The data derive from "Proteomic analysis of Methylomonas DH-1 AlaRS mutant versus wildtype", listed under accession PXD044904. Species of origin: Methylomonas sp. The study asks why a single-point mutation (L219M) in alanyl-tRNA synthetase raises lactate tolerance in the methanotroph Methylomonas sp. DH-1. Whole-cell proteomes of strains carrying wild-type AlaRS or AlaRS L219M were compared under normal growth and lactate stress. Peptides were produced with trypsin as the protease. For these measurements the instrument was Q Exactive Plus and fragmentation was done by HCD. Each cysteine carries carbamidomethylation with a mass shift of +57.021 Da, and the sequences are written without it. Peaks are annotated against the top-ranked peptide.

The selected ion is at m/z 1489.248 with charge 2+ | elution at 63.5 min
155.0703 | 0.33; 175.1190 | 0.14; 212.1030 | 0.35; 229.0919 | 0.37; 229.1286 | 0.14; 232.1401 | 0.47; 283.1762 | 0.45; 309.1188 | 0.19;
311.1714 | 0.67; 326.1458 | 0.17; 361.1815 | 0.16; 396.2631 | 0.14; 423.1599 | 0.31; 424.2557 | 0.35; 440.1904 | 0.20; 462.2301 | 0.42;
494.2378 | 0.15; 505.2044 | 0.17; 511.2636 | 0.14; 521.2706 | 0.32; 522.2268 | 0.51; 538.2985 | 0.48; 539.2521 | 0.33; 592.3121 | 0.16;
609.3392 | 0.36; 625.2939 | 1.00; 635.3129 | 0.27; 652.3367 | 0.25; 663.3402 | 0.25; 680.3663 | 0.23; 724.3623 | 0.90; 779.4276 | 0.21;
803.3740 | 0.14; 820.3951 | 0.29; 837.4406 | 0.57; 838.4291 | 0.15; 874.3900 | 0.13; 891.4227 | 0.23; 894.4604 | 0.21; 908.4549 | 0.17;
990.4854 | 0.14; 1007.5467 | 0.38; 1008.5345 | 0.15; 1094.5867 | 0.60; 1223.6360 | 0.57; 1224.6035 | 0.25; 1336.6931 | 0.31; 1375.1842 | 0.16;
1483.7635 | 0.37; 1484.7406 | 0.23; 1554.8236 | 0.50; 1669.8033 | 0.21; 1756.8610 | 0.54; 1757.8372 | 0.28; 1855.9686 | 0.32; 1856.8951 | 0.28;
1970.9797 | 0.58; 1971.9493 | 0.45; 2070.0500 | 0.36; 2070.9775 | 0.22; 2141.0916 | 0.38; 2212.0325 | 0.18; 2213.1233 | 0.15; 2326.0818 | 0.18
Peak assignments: 175.1190 y1, 232.1401 y2, 361.1815 y3, 462.2301 y4, 625.2939 y5, 724.3623 y6, 837.4406 y7, 1094.5867 y10, 1223.6360 y11, 1336.6931 y12, 1483.7635 y13, 1554.8236 y14, 1756.8610 y16, 1855.9686 y17, 2070.0500 y19, 1375.1842 y27++, 229.0919 b2, 326.1458 b3, 440.1904 b5, 539.2521 b6, 652.3367 b7, 908.4549 b10, 1007.5467 b11, 1970.9797 b20, 2141.0916 b22, 309.1188 b3-NH3, 423.1599 b5-NH3, 522.2268 b6-NH3, 635.3129 b7-NH3, 820.3951 b9-NH3, 891.4227 b10-NH3, 990.4854 b11-NH3, 511.2636 a6, 212.1030 internal-NP, 311.1714 internal-PGGV, 424.2557 internal-PGGVL, 538.2985 internal-PGGVLN
Top hit: NNPGGVLNAAVDVSDAFIESGLIVYTEGR
Certainty: 99%
Calculated mass: 2976.4829 Da | Residues the ladder does not order: N8-A10, S14-D15, G21-L22